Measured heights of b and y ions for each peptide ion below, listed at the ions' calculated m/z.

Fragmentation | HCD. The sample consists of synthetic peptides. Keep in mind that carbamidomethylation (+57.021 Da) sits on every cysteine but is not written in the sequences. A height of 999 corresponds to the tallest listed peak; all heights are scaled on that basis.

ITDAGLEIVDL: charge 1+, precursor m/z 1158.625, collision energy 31
215.139	120	b2
247.129	50	y2
330.166	150	b3
346.197	50	y3
401.203	160	b4
458.225	689	b5
571.309	380	b6
700.351	999	b7
813.435	240	b8
912.504	60	b9
1027.531	30	b10

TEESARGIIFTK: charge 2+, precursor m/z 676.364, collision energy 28
147.113	400	y1
248.160	599	y2
395.229	599	y3
561.319	400	y10 2+
844.416	400	b8
957.500	999	b9
1104.568	799	b10
1205.616	400	b11

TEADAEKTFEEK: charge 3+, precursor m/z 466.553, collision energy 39
147.113	360	y1
203.103	999	y3 2+
231.098	340	b2
276.155	300	y2
302.135	20	b3
391.208	50	y6 2+
405.198	130	y3
417.162	20	b4
455.729	20	y7 2+
491.248	90	y8 2+
548.761	80	y9 2+
552.266	240	y4
584.280	50	y10 2+
648.801	10	y11 2+
653.314	390	y5
745.336	30	b7
781.409	270	y6
910.452	100	y7
981.489	70	y8
1096.516	40	y9

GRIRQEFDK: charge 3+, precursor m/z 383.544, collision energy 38
147.113	270	y1
214.130	270	b2
242.161	270	b4 2+
262.140	150	y2
306.190	290	b5 2+
327.214	60	b3
370.712	999	b6 2+
409.208	20	y3
444.246	120	b7 2+
483.315	180	b4
501.759	280	b8 2+

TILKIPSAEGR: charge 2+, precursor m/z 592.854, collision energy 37
175.119	50	y1
215.139	320	b2
232.140	110	y2
308.656	40	y6 2+
328.223	60	b3
429.246	10	y8 2+
432.220	10	y4
456.318	10	b4
519.252	40	y5
569.402	90	b5
616.305	999	y6
729.389	300	y7
857.484	200	y8
970.568	180	y9

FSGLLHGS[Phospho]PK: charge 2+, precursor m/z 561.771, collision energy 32
147.113	160	y1
235.108	460	b2
244.166	999	y2
292.129	420	b3
303.126	150	y5 2+
359.668	140	y6 2+
405.213	220	b4
411.164	60	y3
416.210	80	y7 2+
444.721	440	y8 2+
468.185	250	y4
488.237	559	y9 2+
518.297	60	b5
605.244	689	y5
655.356	180	b6
712.378	40	b7
718.328	609	y6
831.412	100	y7
888.434	599	y8
975.466	410	y9